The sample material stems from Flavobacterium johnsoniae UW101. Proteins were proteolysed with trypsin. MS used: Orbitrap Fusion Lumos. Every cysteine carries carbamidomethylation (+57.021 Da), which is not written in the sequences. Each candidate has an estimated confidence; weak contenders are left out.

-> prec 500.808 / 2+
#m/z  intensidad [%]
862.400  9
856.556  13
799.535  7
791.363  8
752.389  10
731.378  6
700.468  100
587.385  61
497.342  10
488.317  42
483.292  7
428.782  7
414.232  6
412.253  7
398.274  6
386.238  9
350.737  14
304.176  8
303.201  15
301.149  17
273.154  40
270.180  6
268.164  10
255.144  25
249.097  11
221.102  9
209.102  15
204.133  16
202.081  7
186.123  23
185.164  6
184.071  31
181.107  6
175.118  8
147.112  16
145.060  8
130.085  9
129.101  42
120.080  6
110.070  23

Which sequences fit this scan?
KDGLVSILR (0.85) or KGDLVSILR (0.10)
These differ by one swap of neighbours.

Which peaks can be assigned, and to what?
m/z 175.118: y1
m/z 270.180: internal-GLV
m/z 273.154: a3
m/z 301.149: b3
m/z 350.737: y6++
m/z 386.238: a4
m/z 414.232: b4
m/z 488.317: y4
m/z 587.385: y5
m/z 700.468: y6

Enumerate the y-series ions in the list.
y1, y4, y5 and y6.

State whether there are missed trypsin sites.
Cleavage was missed after K1, for a total of 1.